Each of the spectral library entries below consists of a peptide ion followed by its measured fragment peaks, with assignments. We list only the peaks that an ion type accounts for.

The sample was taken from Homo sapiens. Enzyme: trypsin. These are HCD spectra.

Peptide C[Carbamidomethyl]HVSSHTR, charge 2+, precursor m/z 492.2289
110.072  0.436 <immonium H>
112.087  0.033 <immonium R-NH3>
133.043  0.052 <a1>
175.120  0.345 <y1>
209.140  0.089 <int HV-CO>
237.135  0.031 <int HV>
270.103  0.201 <a2>
276.167  0.046 <y2>
280.088  0.035 <b2-H2O>
298.098  0.999 <b2>
397.167  0.282 <b3>
412.214  0.416 <y7 2+>
413.224  0.051 <y3>
483.224  0.282 <precursor-H2O 2+>
483.716  0.427 <precursor-NH3 2+>
500.257  0.120 <y4>
570.268  0.035 <y5-NH3>
587.291  0.892 <y5>
669.339  0.047 <y6-NH3>
686.359  1.000 <y6>
Estimated confidence: 0.99

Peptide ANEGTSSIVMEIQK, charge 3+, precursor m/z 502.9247
129.103  0.066 <y1-H2O>
147.114  0.095 <y1>
169.062  0.113 <b2-NH3>
186.089  0.162 <b2>
203.123  0.143 <int VM-CO>
231.118  0.101 <int VM>
242.152  0.112 <int IQ>
244.094  0.064 <int NE>
257.163  0.174 <y2-H2O>
258.146  0.279 <y2-NH3>
261.092  0.217 <int ME>
275.173  0.236 <y2>
315.132  0.082 <b3>
360.161  0.177 <int VME>
388.258  0.269 <y3>
499.291  0.098 <y4-H2O>
517.302  0.413 <y4>
629.256  0.122 <b7-H2O>
630.244  0.091 <b7-NH3>
647.267  0.064 <b7>
648.344  1.000 <y5>
742.342  0.057 <b8-H2O>
743.333  0.054 <b8-NH3>
747.413  0.791 <y6>
860.497  0.073 <y7>
Estimated confidence: 0.99

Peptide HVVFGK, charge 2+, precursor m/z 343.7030
110.072  0.829 <immonium H>
120.081  0.180 <immonium F>
129.102  0.699 <y1-H2O>
130.086  0.389 <y1-NH3>
147.113  0.293 <y1>
186.125  0.125 <y2-H2O>
204.134  0.395 <y2>
209.140  0.732 <a2>
237.135  1.000 <b2>
318.192  0.260 <b3-H2O>
336.203  0.238 <b3>
351.203  0.304 <y3>
450.271  0.352 <y4>
483.275  0.050 <b4>
540.293  0.046 <b5>
549.340  0.285 <y5>
Estimated confidence: 0.98

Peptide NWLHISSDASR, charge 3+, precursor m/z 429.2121
110.071  0.309 <immonium H>
158.092  0.126 <y1-NH3>
159.091  0.222 <immonium W>
175.118  0.545 <y1>
262.150  0.179 <y2>
273.133  0.250 <a2>
333.186  0.647 <y3>
436.713  0.220 <y8 2+>
448.213  0.212 <y4>
535.242  0.350 <y5>
622.275  1.000 <y6>
735.359  0.661 <y7>
Estimated confidence: 0.99